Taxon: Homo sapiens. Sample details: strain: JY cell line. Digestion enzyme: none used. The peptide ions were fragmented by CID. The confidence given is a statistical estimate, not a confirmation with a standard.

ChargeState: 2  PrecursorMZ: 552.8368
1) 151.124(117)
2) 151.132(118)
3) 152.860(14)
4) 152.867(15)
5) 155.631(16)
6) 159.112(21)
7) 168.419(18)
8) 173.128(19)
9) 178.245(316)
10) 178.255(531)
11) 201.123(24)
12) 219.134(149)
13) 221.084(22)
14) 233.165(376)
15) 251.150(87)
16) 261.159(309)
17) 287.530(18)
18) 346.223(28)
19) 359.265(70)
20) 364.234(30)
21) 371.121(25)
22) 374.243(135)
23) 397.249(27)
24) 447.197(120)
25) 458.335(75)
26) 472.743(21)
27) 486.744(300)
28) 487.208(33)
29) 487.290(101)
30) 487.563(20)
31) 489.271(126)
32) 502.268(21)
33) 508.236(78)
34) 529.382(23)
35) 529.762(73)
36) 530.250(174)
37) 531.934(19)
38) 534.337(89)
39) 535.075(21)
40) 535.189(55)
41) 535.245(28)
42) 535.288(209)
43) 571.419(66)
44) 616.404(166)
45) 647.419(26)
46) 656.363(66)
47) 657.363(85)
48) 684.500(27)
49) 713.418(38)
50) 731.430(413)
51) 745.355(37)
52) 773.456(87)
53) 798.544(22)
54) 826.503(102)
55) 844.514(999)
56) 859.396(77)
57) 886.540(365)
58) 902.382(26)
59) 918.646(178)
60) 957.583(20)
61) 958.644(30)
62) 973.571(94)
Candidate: FLLDGKVLSL
Assignment confidence: 99%
PTMs: none | Monoisotopic mass: 1103.6590 Da | Bond coverage: 6 of 9 | Protein match: Serine/threonine-protein kinase 11-interacting protein (STK11IP, Q8N1F8) | Protein positions: 316-325 | Taxon: Homo sapiens | Precursor neutral mass: 1103.659 Da | Stretches of unproven order: F1-L2, G5-V7
Explained peaks: 844.514 = y8; 731.430 = y7; 233.165 = a2; 886.540 = b8; 261.159 = b2; 616.404 = y6; 219.134 = y2; 374.243 = b3; 489.271 = b4; 826.503 = y8-18; 487.290 = b9^2; 973.571 = b9; 773.456 = b7; 657.363 = b6-17; 713.418 = y7-18; 201.123 = y2-18